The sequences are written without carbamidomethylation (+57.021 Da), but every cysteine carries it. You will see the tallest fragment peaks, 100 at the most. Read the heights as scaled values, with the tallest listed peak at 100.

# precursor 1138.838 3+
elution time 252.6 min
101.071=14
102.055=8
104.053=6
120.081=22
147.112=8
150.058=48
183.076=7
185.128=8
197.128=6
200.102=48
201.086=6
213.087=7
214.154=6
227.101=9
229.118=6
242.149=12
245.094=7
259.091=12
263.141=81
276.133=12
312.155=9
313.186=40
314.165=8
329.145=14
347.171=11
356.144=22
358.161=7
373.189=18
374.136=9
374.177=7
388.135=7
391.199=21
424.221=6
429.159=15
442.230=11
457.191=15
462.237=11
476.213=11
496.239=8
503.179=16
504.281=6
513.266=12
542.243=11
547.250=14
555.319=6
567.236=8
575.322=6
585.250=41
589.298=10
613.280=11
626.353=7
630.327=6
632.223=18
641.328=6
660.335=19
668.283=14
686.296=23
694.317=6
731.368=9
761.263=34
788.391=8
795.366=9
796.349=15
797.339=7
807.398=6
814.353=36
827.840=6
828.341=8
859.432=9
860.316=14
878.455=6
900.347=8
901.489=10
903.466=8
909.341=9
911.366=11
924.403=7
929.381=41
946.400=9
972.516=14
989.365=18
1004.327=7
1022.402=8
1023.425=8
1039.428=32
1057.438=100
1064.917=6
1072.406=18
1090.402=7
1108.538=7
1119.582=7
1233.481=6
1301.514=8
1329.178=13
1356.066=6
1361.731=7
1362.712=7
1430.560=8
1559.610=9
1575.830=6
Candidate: PEETQTQDQPM(ox)EEEEVETFAFQAEIAQLM
Reliability: near certain, 99%
Runners-up: none close
PTMs: oxidation on M11
Formula: C145H220N34O57S2
Measured neutral mass: 3413.492 Da
Stretches of unproven order: P1-E2, P10-E12, E14-F21, Q22-E24
Fragment annotation:
- b(9), 1057.438
- y(2), 263.141
- y(1), 150.058
- int. QA, 200.102
- b(8), 929.381
- b(5), 585.250
- int. IAQ, 313.186
- b(7), 814.353
- int. PM(ox)EEEE, 761.263
- b(9)-H2O, 1039.428
- b(6), 686.296
- immonium F, 120.081
- b(3), 356.144
- y(3), 391.199
- y(3)-H2O, 373.189
- int. PM(ox)EEE, 632.223
- int. PM(ox)EE, 503.179
- b(4), 457.191
- b(7)-H2O, 796.349
- int. QAE, 329.145
- b(6)-H2O, 668.283
- immonium Q, 101.071
- int. FQ, 276.133
- int. QL, 242.149
- int. EE, 259.091
- b(8)-H2O, 911.366
- int. FQAE, 476.213
- int. QAEI, 442.230
- int. AFQ, 347.171
- y(4), 462.237
- int. PM(ox)E, 374.136
- b(2), 227.101
- b(13), 1559.610
- b(5)-H2O, 567.236
- b(12), 1430.560
- int. IA, 185.128
- y(8), 903.466
- immonium E, 102.055
- int. PM(ox), 245.094
- int. EEV, 358.161
- int. EEE, 388.135
- int. AE-H2O, 183.076
- int. QL-CO, 214.154
- int. AE, 201.086
- immonium M, 104.053
- int. EV, 229.118
- y(5), 575.322

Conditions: Taxon: Homo sapiens. Experimental condition: material: primary fallopian tube epithelial cells. The technique used to fragment the peptides was HCD.